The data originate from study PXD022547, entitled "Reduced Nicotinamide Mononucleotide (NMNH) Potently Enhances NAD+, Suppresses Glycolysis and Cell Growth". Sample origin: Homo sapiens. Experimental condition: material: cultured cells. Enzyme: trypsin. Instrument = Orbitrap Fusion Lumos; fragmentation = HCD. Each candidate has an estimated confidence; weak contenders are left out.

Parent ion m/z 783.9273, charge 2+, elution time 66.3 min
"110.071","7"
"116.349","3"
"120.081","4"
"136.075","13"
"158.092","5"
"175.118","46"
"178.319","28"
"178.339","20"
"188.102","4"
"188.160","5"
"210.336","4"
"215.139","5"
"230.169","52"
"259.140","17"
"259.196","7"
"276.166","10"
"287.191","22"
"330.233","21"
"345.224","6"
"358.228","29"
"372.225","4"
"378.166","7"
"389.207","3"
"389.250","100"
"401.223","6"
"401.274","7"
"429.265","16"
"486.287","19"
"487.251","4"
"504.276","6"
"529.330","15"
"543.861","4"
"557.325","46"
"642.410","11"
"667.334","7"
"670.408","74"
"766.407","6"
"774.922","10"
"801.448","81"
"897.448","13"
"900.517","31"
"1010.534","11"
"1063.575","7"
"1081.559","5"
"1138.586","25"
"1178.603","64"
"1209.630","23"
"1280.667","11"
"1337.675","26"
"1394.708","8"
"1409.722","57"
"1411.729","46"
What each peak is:
* 175.118 = y1
* 276.166 = y2
* 389.250 = y3
* 504.276 = y4
* 667.334 = y5
* 766.407 = y6
* 897.448 = y7
* 1010.534 = y8
* 1081.559 = y9
* 1138.586 = y10
* 1209.630 = y11
* 1280.667 = y12
* 287.191 = b1
* 358.228 = b2
* 429.265 = b3
* 486.287 = b4
* 557.325 = b5
* 670.408 = b6
* 801.448 = b7
* 900.517 = b8
* 1063.575 = b9
* 1178.603 = b10
* 158.092 = y1-NH3
* 259.140 = y2-NH3
* 372.225 = y3-NH3
* 487.251 = y4-NH3
* 259.196 = a1
* 330.233 = a2
* 401.274 = a3
* 529.330 = a5
* 642.410 = a6
* 774.922 = precursor-H2O(2+)
* 215.139 = int. IT
* 378.166 = int. VYD
* 136.075 = Imm-Y
* 230.169 = cleaved tag
Proposed peptides:
1) [TMT6plex]-GAAGALMVYDITR [0.99]
PTMs: a TMT 6/10/11-plex tag on the N-terminus; Calculated mass: 1565.8439 Da; Mass error: -2.4 ppm; Bonds covered: 12 of 12; Species: Homo sapiens; Observed mass: 1565.840 Da